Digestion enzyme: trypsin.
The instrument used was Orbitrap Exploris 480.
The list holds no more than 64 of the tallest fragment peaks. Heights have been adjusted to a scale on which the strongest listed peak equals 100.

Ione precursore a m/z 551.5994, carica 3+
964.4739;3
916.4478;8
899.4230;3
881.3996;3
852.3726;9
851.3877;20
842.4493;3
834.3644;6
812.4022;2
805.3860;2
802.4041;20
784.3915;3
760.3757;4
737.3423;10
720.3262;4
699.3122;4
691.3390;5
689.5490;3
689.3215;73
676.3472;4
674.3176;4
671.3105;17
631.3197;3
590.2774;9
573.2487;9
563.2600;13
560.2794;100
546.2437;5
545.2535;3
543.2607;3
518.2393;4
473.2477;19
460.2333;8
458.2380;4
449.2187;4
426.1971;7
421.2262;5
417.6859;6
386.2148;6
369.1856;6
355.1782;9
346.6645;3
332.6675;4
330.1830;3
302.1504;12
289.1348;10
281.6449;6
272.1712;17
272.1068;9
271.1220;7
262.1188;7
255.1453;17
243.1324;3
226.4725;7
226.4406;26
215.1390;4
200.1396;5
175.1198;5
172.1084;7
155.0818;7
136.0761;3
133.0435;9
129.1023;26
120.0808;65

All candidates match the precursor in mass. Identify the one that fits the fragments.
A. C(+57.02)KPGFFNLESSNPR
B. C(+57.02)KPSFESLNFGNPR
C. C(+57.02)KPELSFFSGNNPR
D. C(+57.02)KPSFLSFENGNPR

A. The b and y ion matches total 14 for A, 4 for B, 4 for C and 4 for D.

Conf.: almost certain
Fragment annotation:
120.08  imm(F)
133.04  a(1)
155.08  int PG
175.12  y(1)
215.14  int LE-CO
243.13  int LE
255.15  y(2)-NH3
262.12  int FN
271.12  b(2)-H2O
272.11  b(2)-NH3
272.17  y(2)
289.13  b(2)
302.15  int PGF
369.19  y(3)-NH3
386.21  y(3)
417.69  b(7)-NH3++
426.20  b(7)++
449.22  int PGFF
473.25  y(4)
560.28  y(5)
563.26  int PGFFN
573.25  b(5)-NH3
590.28  b(5)
671.31  y(6)-H2O
674.32  y(12)-NH3++
676.35  int PGFFNL
689.32  y(6)
720.33  b(6)-NH3
737.34  b(6)
784.39  y(7)-H2O
802.40  y(7)
834.36  b(7)-NH3
851.39  b(7)
899.42  y(8)-NH3
916.45  y(8)
964.47  b(8)